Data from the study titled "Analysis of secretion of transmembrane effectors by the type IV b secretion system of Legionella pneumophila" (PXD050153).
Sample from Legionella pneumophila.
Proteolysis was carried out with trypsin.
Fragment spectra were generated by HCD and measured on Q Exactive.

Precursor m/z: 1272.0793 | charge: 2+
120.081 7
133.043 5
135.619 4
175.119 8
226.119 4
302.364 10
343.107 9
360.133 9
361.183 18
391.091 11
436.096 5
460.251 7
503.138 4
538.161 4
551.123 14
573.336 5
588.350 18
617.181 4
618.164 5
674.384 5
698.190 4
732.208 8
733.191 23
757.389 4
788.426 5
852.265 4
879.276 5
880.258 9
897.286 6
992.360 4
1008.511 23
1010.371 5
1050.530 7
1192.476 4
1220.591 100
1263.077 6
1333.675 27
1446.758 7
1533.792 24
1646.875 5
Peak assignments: [(1220.591, "y(11)"), (1333.675, "y(12)"), (1533.792, "y(14)"), (733.191, "b(6)-NH3"), (1008.511, "y(9)"), (361.183, "y(3)"), (551.123, "int(C(cam)C(cam)DD)"), (391.091, "int(C(cam)DD)"), (880.258, "b(7)-NH3"), (343.107, "b(3)-NH3"), (360.133, "b(3)"), (175.119, "y(1)"), (732.208, "b(6)-H2O"), (460.251, "y(4)"), (120.081, "immonium F"), (1446.758, "y(13)"), (897.286, "b(7)"), (1263.077, "prec-H2O²⁺"), (133.043, "immonium C(cam)"), (436.096, "int(C(cam)C(cam)D)"), (1646.875, "y(15)"), (788.426, "y(7)"), (618.164, "b(5)-NH3"), (1010.371, "b(8)"), (674.384, "y(6)"), (573.336, "y(5)"), (879.276, "b(7)-H2O"), (503.138, "b(4)-NH3"), (992.360, "b(8)-H2O"), (538.161, "int(C(cam)DDF)"), (617.181, "b(5)-H2O"), (1192.476, "b(10)-H2O")]
Proposed peptide: QAC(cam)C(cam)DDFISLLPDGYNTLVGER
Estimated confidence: near certain, 99%
Molecular formula: C108H167N29O38S2
Theoretical neutral mass: 2542.1468 Da
Bonds covered: 13 of 21
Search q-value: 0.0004
Order not shown by the fragments: Q1-C3, C4-F7, P12-D13, G14-Y15, G20-E21